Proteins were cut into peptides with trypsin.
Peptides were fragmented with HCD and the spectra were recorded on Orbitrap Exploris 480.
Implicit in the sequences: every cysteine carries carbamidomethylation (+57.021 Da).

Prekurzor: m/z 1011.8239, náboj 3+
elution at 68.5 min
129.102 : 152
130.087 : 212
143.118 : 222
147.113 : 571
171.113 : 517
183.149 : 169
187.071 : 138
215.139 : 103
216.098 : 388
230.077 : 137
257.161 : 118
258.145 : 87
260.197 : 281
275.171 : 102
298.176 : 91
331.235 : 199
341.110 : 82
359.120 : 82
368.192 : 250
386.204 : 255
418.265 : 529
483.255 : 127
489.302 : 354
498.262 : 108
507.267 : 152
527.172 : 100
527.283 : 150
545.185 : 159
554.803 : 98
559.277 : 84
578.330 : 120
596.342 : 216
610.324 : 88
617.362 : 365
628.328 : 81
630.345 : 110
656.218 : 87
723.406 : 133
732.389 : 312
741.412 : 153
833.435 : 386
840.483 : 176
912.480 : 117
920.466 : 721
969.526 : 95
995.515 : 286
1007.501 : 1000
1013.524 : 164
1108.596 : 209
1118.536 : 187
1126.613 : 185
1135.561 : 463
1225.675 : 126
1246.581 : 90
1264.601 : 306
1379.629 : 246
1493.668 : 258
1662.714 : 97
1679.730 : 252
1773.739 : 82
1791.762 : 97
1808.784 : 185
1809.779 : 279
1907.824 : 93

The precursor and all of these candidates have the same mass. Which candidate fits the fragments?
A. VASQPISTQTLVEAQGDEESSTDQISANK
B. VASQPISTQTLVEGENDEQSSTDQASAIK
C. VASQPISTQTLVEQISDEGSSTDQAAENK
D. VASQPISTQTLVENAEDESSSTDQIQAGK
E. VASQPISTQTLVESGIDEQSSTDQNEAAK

It is B, VASQPISTQTLVEGENDEQSSTDQASAIK. A count of matched b and y ions gives 13 for A, 26 for B, 13 for C, 14 for D and 13 for E.

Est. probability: 99%
Fragment assignments: y1-H2O+ = 129.10, y1-NH3+ = 130.09, a2+ = 143.12, y1+ = 147.11, b2+ = 171.11, internal EG = 187.07, internal TL = 215.14, internal SQ = 216.10, internal ND = 230.08, b3+ = 258.15, y2+ = 260.20, internal PIS = 298.18, y3+ = 331.24, internal END-H2O = 341.11, internal END = 359.12, b4-H2O+ = 368.19, b4+ = 386.20, y4+ = 418.27, b5+ = 483.26, y5+ = 489.30, internal PISTQ = 527.28, y11-H2O++ = 559.28, b6-H2O+ = 578.33, b6+ = 596.34, y6+ = 617.36, internal PISTQT = 628.33, y7+ = 732.39, y8+ = 833.44, b9+ = 912.48, y9+ = 920.47, b10-H2O+ = 995.52, y10+ = 1007.50, b10+ = 1013.52, b11-H2O+ = 1108.60, y11-NH3+ = 1118.54, b11+ = 1126.61, y11+ = 1135.56, b12+ = 1225.68, y12-H2O+ = 1246.58, y12+ = 1264.60, y13+ = 1379.63, y14+ = 1493.67, y16-NH3+ = 1662.71, y16+ = 1679.73, y17-NH3+ = 1791.76, y17+ = 1808.78, y17+ isotope = 1809.78, y18+ = 1907.82